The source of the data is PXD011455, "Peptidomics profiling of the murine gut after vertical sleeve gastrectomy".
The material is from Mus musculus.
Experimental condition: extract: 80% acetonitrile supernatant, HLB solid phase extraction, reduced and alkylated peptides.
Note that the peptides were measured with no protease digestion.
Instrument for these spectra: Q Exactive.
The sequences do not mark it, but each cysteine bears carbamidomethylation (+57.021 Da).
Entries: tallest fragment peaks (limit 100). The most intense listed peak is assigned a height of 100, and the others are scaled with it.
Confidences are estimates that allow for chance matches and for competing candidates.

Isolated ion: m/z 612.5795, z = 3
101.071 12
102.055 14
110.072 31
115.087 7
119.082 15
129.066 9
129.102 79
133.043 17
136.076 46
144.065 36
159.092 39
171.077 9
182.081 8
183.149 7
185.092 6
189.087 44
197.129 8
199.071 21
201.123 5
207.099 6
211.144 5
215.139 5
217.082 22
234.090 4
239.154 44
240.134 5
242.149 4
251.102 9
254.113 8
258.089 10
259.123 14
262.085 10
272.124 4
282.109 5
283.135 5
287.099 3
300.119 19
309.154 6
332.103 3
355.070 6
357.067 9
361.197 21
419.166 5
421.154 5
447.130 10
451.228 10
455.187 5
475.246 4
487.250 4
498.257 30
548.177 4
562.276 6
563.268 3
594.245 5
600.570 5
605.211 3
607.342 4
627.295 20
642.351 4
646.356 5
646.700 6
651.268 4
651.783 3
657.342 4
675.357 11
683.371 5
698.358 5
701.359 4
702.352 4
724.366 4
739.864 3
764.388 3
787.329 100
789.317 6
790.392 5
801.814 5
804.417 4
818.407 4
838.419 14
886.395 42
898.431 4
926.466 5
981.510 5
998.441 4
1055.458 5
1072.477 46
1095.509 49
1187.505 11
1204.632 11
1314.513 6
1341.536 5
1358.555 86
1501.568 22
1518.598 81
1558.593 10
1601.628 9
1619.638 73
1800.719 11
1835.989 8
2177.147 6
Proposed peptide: DTTCGNDWVCEHRW
Probability correct: 99%
Mods: only the fixed ones
Chemical formula: C76H106N24O26S2
Calculated monoisotopic mass: 1834.7152 Da
Mass error: +0.8 ppm
Share of listed intensity explained: 55%
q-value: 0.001
Order taken from the database: D1-T2, R13-W14
Matched peaks:
102.06,imm E
110.07,imm H
133.04,imm C(cam)
159.09,imm W
189.09,a2
199.07,b2-18
217.08,b2
234.09,int. TC-28
262.09,int. TC
287.10,int. GND
300.12,b3-18
332.10,int. CGN
361.20,y2
447.13,int. CGND
498.26,y3
594.25,y8^2
627.30,y4
651.27,y9^2
787.33,y5
801.81,y12-17^2
886.40,y6
1055.46,y7-17
1072.48,y7
1187.51,y8
1341.54,y10-17
1358.56,y10
1501.57,y11-17
1518.60,y11
1601.63,y12-18
1619.64,y12